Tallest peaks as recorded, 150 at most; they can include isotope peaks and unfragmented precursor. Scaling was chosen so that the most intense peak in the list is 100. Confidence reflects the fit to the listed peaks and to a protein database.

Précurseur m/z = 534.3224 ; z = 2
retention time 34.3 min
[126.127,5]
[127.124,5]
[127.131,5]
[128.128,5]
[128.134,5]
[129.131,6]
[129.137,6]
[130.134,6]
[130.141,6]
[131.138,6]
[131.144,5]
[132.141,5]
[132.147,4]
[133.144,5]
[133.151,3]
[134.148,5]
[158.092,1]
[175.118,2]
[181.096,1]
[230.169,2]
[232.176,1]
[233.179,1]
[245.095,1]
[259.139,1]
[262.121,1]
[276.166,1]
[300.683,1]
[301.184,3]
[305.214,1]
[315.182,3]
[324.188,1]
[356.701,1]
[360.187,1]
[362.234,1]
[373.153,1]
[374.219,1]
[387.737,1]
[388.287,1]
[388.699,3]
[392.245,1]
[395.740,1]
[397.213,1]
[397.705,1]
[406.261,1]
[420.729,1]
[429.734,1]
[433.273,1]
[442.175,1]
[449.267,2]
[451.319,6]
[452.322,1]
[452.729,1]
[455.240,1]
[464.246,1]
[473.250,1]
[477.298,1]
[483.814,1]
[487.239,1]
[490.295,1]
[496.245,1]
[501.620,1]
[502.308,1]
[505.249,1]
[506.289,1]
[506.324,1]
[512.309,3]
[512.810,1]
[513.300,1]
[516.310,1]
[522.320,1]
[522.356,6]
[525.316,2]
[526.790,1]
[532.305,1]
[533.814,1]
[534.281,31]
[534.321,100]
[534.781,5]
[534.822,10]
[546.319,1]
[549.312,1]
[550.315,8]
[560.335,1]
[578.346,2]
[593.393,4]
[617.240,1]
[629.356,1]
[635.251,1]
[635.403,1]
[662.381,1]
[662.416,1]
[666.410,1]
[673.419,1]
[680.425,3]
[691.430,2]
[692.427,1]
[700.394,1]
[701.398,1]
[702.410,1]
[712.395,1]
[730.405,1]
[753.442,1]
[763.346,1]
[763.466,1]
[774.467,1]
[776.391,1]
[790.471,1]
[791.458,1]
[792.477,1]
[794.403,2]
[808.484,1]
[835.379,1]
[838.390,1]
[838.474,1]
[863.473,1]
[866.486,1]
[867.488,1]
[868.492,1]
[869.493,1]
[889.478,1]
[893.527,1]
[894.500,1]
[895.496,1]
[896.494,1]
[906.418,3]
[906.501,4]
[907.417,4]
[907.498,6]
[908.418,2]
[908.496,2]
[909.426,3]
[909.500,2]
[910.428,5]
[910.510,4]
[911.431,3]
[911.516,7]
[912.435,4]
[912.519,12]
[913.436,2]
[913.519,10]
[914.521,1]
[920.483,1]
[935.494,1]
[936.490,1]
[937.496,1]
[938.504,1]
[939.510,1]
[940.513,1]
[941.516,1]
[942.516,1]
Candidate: (+304.21)-TATITTR (prob. 0.90)
PTMs: a TMTpro tag on the N-terminus
Molecular formula: C39[13C]7H83N11[15N]2O15
Share of listed intensity explained: 51%
Backbone bonds with an ion: 6 of 6
Measured neutral mass: 1066.630 Da
Order not shown by the fragments: none
Fragment annotation: reporter ion 126.127, reporter ion 127.124, reporter ion 127.131, reporter ion 128.128, reporter ion 128.134, reporter ion 129.131, reporter ion 129.137, reporter ion 130.134, reporter ion 130.141, reporter ion 131.138, reporter ion 131.144, reporter ion 132.141, reporter ion 132.147, reporter ion 133.144, reporter ion 133.151, reporter ion 134.148, y1-NH3 158.092, y1 175.118, y2-NH3 259.139, y2 276.166, tag ion 305.214, y3-NH3 360.187, b1 406.261, b2 477.298, y4 490.295, p-H2O^2+ 525.316, p^2+ 534.321, p^2+ 13C 534.822, b3-H2O 560.335, b3 578.346, y6 662.381, b4-H2O 673.419, b4 691.430, b4 13C 692.427, b5-H2O 774.467, b5 792.477, b6 893.527

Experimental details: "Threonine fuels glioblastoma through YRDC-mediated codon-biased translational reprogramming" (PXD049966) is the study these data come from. Organism: Homo sapiens. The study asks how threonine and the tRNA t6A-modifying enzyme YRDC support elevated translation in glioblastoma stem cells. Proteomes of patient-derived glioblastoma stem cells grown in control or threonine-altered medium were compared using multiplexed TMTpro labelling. The sample: strain: GSC456; material: glioblastoma stem cells; health: glioblastoma; fraction: 04. The proteins had been digested by trypsin. Mass spectrometer: Orbitrap Fusion Lumos. Fragmentation method: HCD.